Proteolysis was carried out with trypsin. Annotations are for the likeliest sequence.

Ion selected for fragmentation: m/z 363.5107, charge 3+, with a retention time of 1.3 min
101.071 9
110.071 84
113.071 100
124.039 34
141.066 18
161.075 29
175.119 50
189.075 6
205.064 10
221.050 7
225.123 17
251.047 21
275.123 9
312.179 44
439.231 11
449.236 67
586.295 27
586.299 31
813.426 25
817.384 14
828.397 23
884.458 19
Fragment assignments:
immonium H 110.071
b2-CH4SO 141.066
y1 175.119
b2 205.064
y3^2+ 225.123
int. HH 275.123
y2 312.179
b6-CH4SO 439.231
y3 449.236
y4 586.295
y7 813.426
y8 884.458
Best candidate: GM(ox)AGGLHHHR
Estimated confidence: confident
Mods: oxidation on M2
Elemental formula: C44H69N19O12S
Calculated monoisotopic mass: 1087.5094 Da
Intensity explained: 58%
Bonds covered: 6 of 9
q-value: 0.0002
Residues the ladder does not order: G1-M2, G4-L6